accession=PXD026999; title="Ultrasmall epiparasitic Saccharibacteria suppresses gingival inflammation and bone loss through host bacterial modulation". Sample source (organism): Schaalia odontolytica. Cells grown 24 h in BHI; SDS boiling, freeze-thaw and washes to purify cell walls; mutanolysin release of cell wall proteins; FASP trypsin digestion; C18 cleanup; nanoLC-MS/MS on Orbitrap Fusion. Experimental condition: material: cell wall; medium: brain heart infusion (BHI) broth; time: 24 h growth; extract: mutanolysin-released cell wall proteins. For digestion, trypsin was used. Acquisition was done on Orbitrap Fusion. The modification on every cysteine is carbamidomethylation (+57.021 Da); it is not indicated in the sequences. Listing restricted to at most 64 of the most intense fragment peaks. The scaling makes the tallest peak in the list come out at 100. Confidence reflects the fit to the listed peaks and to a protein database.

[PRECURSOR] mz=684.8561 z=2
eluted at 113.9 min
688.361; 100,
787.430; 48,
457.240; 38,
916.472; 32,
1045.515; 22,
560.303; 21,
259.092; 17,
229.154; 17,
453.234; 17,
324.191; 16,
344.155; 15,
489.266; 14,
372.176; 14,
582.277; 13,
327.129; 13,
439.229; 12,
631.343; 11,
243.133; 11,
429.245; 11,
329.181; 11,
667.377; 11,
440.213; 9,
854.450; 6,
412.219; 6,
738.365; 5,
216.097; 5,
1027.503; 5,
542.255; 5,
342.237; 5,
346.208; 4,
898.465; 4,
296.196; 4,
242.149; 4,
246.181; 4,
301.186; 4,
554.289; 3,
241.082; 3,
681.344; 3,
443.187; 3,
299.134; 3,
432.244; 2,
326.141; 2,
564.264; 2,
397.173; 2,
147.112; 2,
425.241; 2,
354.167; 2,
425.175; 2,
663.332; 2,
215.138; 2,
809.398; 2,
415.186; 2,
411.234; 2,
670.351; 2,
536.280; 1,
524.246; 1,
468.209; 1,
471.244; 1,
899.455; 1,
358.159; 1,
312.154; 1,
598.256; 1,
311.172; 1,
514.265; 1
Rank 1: [Gln->pyro-Glu]-QVIEEVGAAGGEVK (confidence 0.99)
Mods: cyclisation to pyroglutamate on the N-terminus
Error: +3.2 ppm
Share of listed intensity explained: 68%
Backbone bonds with an ion: 10 of 13
Stretches of unproven order: Q1-I3, G11-E12
Fragment matches: 147.112 (y1) | 215.138 (internal IE-CO) | 229.154 (y2-NH3) | 241.082 (internal EE-H2O) | 243.133 (internal IE) | 246.181 (y2) | 259.092 (internal EE) | 296.196 (a3) | 324.191 (b3) | 354.167 (internal IEE-H2O) | 358.159 (internal EEV) | 372.176 (internal IEE) | 425.241 (a4) | 432.244 (y4) | 453.234 (b4) | 471.244 (internal VIEE) | 489.266 (y5) | 560.303 (y6) | 564.264 (b5-H2O) | 582.277 (b5) | 631.343 (y7) | 663.332 (b6-H2O) | 670.351 (y8-H2O) | 681.344 (b6) | 688.361 (y8) | 738.365 (b7) | 787.430 (y9) | 809.398 (b8) | 898.465 (y10-H2O) | 916.472 (y10) | 1027.503 (y11-H2O) | 1045.515 (y11)